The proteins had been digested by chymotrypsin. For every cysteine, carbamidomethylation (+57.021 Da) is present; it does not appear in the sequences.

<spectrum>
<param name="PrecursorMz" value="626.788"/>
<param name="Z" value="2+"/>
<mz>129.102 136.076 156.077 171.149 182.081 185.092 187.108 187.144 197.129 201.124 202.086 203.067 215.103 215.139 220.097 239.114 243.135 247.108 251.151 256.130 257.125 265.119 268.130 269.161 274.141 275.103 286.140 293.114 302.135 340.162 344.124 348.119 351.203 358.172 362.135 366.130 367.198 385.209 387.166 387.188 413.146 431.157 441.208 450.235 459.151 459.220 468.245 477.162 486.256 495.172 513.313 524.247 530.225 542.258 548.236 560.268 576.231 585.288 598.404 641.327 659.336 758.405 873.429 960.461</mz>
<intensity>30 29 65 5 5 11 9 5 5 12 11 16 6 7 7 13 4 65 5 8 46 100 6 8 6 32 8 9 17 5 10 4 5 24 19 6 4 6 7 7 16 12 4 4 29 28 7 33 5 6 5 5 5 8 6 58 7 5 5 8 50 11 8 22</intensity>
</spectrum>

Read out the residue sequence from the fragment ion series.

The precursor's neutral mass is 1251.561 Da, given m/z 626.788 and charge 2+.

y ions in order from the C-terminus, measured from water plus a proton (19.018):
y1 156.077: +137.059 = H
y2 257.125: +101.048 = T
y3 358.172: +101.047 = T
y4 459.220: +101.048 = T
y5 560.268: +101.048 = T
y6 659.336: +99.068 = V
y7 758.405: +99.069 = V
y8 873.429: +115.024 = D
y9 960.461: +87.032 = S
Mass difference, last y ion to MH+: 292.11 = a gap that may be E + Y (this step gives no order)

Beginning at a proton (1.007), read the b ions from the N-terminus:
b2 293.114: +292.107 = a gap that may be E + Y (this step gives no order)
b4 495.172: +202.058 = a gap that may be A + M, or D + S (this step gives no order)

The steps fix <292.107>SDVVTTTTH, where a mass stands for residues that they leave open.

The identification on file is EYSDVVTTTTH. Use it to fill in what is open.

292.107 Da is EY, whose residues add up to 292.106.
The whole peptide comes to 1251.562 Da, against 1251.561 measured.

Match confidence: 99%
Annotated peaks: 265.119 a2+; 156.077 y1+; 560.268 y5+; 659.336 y6+; 257.125 y2+; 477.162 b4-H2O+; 275.103 b2-H2O+; 136.076 imm(Y); 459.220 y4+; 358.172 y3+; 960.461 y9+; 362.135 b3-H2O+; 302.135 internal SDV; 203.067 internal SD; 239.114 y2-H2O+; 201.124 internal VT; 758.405 y7+; 293.114 b2+; 187.108 internal DV-CO; 542.258 y5-H2O+; 873.429 y8+; 641.327 y6-H2O+; 576.231 b5-H2O+; 366.130 internal YSD; 215.103 internal DV; 495.172 b4+; 340.162 y3-H2O+; 348.119 internal YSD-H2O; 441.208 y4-H2O+